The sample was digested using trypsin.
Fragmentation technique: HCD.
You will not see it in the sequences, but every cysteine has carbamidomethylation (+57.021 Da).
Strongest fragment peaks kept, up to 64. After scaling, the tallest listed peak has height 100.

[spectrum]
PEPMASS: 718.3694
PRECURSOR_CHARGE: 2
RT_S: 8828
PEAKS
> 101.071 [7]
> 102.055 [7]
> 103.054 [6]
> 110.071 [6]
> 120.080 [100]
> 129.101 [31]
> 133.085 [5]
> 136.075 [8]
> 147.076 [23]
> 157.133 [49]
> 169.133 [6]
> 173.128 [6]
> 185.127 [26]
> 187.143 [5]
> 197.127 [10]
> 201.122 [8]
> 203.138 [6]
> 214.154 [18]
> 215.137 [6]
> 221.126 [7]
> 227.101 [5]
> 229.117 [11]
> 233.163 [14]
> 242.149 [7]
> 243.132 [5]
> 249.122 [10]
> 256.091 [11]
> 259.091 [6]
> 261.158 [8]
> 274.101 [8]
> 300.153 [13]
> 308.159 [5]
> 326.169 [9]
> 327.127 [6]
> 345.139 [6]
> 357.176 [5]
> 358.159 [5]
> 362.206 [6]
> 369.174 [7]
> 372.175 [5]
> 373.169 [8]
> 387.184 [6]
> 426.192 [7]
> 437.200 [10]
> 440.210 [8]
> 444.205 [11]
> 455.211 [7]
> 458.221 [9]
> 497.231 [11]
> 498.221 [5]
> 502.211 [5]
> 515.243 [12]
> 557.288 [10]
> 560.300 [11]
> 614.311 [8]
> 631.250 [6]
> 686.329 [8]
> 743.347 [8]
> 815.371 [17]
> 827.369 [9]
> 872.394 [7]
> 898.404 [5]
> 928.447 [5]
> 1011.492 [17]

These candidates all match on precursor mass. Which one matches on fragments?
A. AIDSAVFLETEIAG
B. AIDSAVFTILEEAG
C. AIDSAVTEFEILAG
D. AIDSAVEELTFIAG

AIDSAVEELTFIAG, option D. Ion matches (b and y): 6 for A, 6 for B, 6 for C and 9 for D.

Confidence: 99%
Labelled peaks: 120.080 imm(F) | 157.133 a2 | 185.127 b2 | 147.076 y2 | 1011.492 b10-H2O | 815.371 b8 | 233.163 internal FI-CO | 300.153 b3 | 256.091 internal DSA-H2O | 229.117 internal ID | 557.288 b6 | 197.127 internal LT-H2O | 249.122 internal TF | 458.221 b5 | 686.329 b7 | 261.158 internal FI | 373.169 internal DSAV | 201.122 internal ID-CO | 274.101 internal DSA | 440.210 b5-H2O | 102.055 imm(E) | 369.174 b4-H2O | 221.126 internal TF-CO | 242.149 y3-H2O | 215.137 internal LT | 387.184 b4 | 362.206 internal LTF | 259.091 internal EE | 243.132 internal EL | 372.175 internal EEL | 928.447 b9 | 358.159 internal VEE | 187.143 internal LT-CO